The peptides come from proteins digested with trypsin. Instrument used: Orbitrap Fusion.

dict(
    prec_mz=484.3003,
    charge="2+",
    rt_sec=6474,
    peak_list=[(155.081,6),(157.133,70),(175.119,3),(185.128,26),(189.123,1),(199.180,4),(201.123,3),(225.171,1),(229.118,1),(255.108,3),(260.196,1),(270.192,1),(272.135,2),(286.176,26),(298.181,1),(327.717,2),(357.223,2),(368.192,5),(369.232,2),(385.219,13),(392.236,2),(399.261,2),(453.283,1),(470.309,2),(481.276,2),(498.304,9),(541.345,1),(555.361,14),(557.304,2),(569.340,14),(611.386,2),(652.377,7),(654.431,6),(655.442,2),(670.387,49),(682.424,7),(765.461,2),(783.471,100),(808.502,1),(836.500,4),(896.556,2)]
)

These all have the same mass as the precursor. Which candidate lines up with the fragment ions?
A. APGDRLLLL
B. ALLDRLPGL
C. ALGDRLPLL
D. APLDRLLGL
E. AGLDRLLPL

B (ALLDRLPGL). Match counts for b and y ions: 2 for A, 12 for B, 5 for C, 3 for D and 2 for E.

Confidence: 99%
Matched peaks:
- y(2)+, 189.123
- y(3)+, 286.176
- y(4)+, 399.261
- y(5)+, 555.361
- y(6)+, 670.387
- y(7)+, 783.471
- y(7)++, 392.236
- y(8)+, 896.556
- b(2)+, 185.128
- b(5)+, 569.340
- b(6)+, 682.424
- b(8)+, 836.500
- y(6)-H2O+, 652.377
- y(7)-H2O+, 765.461
- a(2)+, 157.133
- a(5)+, 541.345
- a(6)+, 654.431
- a(8)+, 808.502
- int(PG), 155.081
- int(LD-CO), 201.123
- int(LD), 229.118
- int(RL), 270.192
- int(DR), 272.135
- int(LDR), 385.219
- int(LLDR), 498.304